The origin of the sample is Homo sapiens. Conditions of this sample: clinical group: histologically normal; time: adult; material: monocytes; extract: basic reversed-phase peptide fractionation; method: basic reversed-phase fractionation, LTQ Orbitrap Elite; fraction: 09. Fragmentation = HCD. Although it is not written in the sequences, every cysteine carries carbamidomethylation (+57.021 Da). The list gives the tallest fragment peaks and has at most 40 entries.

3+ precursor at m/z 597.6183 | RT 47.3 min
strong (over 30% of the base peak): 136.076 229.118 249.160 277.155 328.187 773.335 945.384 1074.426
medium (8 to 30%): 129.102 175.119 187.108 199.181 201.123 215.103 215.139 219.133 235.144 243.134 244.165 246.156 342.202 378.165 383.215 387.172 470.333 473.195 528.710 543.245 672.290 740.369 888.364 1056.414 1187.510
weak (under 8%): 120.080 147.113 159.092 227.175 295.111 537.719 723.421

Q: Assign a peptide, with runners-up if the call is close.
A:
  LYVDLLEGDTECHAR (confidence 0.99)

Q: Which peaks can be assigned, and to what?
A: 175.119 = y1, 246.156 = y2, 383.215 = y3, 543.245 = y4, 672.290 = y5, 773.335 = y6, 387.172 = y6^2, 888.364 = y7, 945.384 = y8, 473.195 = y8^2, 1074.426 = y9, 537.719 = y9^2, 1187.510 = y10, 277.155 = b2, 378.165 = y6-H2O^2, 1056.414 = y9-H2O, 528.710 = y9-H2O^2, 249.160 = a2, 187.108 = VD-CO internal, 199.181 = LL-CO internal, 201.123 = DL-CO internal, 215.103 = VD internal, 215.139 = LE-CO internal, 227.175 = LL internal, 229.118 = DL internal, 243.134 = LE internal, 328.187 = VDL internal, 342.202 = DLL internal, 136.076 = imm(Y)

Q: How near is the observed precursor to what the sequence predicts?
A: Calc. m/z 597.6174, error +1.4 ppm.